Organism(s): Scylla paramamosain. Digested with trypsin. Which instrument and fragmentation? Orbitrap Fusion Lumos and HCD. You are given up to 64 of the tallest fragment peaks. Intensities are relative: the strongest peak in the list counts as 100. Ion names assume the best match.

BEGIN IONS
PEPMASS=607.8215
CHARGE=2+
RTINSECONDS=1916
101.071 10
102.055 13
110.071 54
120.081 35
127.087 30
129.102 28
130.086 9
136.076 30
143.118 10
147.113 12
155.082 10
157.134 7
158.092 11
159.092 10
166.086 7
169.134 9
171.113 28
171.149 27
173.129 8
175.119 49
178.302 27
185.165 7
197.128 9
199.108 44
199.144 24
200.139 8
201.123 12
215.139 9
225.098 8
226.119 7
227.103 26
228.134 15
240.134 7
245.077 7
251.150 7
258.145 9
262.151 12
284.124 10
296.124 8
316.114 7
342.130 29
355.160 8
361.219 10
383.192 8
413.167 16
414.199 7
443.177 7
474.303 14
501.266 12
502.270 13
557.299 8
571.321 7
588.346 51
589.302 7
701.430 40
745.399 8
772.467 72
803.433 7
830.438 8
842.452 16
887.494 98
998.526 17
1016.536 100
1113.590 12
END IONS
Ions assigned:
| m/z | ion |
|---|---|
| 175.119 | y1 |
| 262.151 | y2 |
| 361.219 | y3 |
| 474.303 | y4 |
| 588.346 | y5 |
| 701.430 | y6 |
| 772.467 | y7 |
| 887.494 | y8 |
| 1016.536 | y9 |
| 1113.590 | y10 |
| 557.299 | y10^2+ |
| 199.108 | b2 |
| 443.177 | b4 |
| 158.092 | y1-NH3 |
| 571.321 | y5-NH3 |
| 998.526 | y9-H2O |
| 171.113 | a2 |
| 200.139 | internal-IN-CO |
| 227.103 | internal-PE |
| 228.134 | internal-IN |
| 245.077 | internal-ED |
| 316.114 | internal-EDA |
| 342.130 | internal-PED |
| 413.167 | internal-PEDA |
| 414.199 | internal-DAIN |
| 102.055 | imm. E |
Assignment: TPEDAINLVSR - 99%
PTMs: none
Precursor mass error: -1.5 ppm
Matched intensity: 57%
Bond coverage: 10 of 10
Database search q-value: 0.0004
Precursor neutral mass: 1213.628 Da